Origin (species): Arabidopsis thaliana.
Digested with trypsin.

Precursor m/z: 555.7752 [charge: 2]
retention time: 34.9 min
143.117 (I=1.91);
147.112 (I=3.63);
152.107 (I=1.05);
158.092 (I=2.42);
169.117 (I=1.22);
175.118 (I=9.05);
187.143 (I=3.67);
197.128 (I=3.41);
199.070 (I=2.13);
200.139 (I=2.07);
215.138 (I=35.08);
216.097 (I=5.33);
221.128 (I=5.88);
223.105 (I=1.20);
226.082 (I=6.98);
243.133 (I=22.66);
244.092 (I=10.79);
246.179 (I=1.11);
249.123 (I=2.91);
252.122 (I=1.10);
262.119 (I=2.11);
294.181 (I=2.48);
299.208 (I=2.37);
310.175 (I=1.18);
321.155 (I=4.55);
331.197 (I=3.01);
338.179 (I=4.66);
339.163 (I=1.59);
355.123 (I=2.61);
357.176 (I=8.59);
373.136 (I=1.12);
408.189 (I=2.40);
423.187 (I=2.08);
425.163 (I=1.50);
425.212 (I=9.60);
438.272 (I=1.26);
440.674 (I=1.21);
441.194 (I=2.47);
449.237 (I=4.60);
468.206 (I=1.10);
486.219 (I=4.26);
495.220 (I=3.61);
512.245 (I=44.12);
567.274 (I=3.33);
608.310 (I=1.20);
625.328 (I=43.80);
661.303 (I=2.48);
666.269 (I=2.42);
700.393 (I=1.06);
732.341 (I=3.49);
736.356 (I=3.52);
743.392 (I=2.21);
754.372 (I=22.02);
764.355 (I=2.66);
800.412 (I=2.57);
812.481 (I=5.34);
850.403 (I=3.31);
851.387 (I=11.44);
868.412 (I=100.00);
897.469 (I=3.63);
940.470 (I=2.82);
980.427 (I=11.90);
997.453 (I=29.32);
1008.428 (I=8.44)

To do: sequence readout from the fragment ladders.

A precursor at m/z 555.7752 with charge 2+ means a neutral mass of 1109.536 Da.

The y ions, taken from the C-terminus, build up from water plus a proton (19.018):
y1 175.118: +156.100 = R
y2 338.179: +163.061 = Y
y3 425.212: +87.033 = S
y4 512.245: +87.033 = S
y5 625.328: +113.083 = L/I
y6 754.372: +129.044 = E
y7 868.412: +114.040 = N
y8 997.453: +129.041 = E
MH+ - last y ion: 113.09 = L/I

b series, reading in from the N-terminus, initial value a proton (1.007):
b2 243.133: +242.126 = a gap that could be E + L/I, or K + N
b3 357.176: +114.043 = N
b4 486.219: +129.043 = E

So the match is LENELSSYR, and its mass works out to 1109.535 Da. The mass differences alone cannot distinguish L from I.

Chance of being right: 99%
Peak annotations: y1-17 = 158.092, y1 = 175.118, a2 = 215.138, internal-EN-28 = 216.097, internal-EN-18 = 226.082, b2 = 243.133, internal-EN = 244.092, y2-17 = 321.155, y2 = 338.179, b3-18 = 339.163, internal-ENE-18 = 355.123, b3 = 357.176, internal-ENE = 373.136, y3-17 = 408.189, y3 = 425.212, b4-18 = 468.206, b4 = 486.219, y4-17 = 495.220, y4 = 512.245, y5 = 625.328, y6-18 = 736.356, y6 = 754.372, y7-18 = 850.403, y7-17 = 851.387, y7 = 868.412, y8-17 = 980.427, y8 = 997.453